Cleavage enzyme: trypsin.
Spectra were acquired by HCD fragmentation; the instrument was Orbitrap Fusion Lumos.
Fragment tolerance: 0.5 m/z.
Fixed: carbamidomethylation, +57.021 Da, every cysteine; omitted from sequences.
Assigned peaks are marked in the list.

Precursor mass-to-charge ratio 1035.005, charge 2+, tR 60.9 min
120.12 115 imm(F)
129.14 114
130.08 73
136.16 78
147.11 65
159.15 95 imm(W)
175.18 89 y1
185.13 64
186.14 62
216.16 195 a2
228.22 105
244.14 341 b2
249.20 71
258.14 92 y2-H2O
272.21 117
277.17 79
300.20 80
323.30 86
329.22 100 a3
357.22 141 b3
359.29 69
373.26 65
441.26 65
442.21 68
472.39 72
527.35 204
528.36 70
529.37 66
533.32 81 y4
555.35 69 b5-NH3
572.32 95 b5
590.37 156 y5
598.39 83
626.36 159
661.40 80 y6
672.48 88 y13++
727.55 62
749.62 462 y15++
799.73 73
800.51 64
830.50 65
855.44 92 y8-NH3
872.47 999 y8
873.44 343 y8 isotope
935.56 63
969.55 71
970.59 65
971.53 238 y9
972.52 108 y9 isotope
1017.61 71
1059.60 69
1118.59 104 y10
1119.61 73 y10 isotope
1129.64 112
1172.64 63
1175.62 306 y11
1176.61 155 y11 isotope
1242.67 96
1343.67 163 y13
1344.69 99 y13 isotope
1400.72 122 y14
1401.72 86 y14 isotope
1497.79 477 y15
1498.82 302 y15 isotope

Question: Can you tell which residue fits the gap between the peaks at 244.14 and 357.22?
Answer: gap=113.08; residue=leucine or isoleucine (L/I); residue mass=113.08

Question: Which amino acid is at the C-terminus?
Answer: R (arginine).

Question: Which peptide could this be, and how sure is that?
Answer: GWLNTPGPAGFVPNAGPCTR (high)

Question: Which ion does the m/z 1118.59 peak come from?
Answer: m/z 1118.59 is due to y10, that is, the last 10 residues (FVPNAGPCTR), charge 1+.

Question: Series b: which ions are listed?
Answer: b2, b3 and b5.

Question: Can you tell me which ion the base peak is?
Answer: At m/z 872.47: y8, corresponding to the last 8 residues (PNAGPCTR), charge 1+.